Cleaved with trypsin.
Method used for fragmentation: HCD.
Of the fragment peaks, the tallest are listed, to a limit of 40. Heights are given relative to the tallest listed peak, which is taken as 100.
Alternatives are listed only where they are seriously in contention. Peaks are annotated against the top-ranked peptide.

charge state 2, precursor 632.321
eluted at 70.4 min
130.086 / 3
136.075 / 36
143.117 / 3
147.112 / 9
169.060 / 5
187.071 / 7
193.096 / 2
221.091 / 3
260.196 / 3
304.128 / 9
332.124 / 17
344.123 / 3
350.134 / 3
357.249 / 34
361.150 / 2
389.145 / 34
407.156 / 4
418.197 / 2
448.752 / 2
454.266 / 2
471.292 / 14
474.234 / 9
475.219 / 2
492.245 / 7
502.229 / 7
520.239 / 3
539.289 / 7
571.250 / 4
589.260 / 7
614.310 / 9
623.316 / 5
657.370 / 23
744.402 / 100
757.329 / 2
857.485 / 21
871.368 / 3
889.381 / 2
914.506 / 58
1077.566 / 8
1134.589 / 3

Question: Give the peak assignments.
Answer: y1-NH3 130.086 | imm(Y) 136.075 | y1 147.112 | b2-H2O 169.060 | b2 187.071 | int. GY-CO 193.096 | int. GY 221.091 | y2 260.196 | b3-H2O 332.124 | b3 350.134 | y3 357.249 | b4-H2O 389.145 | b4 407.156 | y8-H2O++ 448.752 | y4-NH3 454.266 | y4 471.292 | a5 492.245 | b5-H2O 502.229 | b5 520.239 | y9++ 539.289 | b6-H2O 589.260 | p-H2O++ 623.316 | y5 657.370 | y6 744.402 | y7 857.485 | b8-H2O 889.381 | y8 914.506 | y9 1077.566 | y10 1134.589

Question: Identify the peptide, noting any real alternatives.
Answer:
  EGYGLSWNPLK | 99%

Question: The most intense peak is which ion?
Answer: The peak at m/z 744.402 is y6: the last 6 residues (SWNPLK), charge 1+.

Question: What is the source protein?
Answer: RHTO0S03e11672g1_1 (RHTO0S_03e11672g, A0A061AM70, Rhodotorula toruloides), residues 177 to 187 (not unique: other genes encoding it, 2).

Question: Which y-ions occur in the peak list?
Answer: y1, y2, y3, y4, y5, y6, y7, y8, y9 and y10.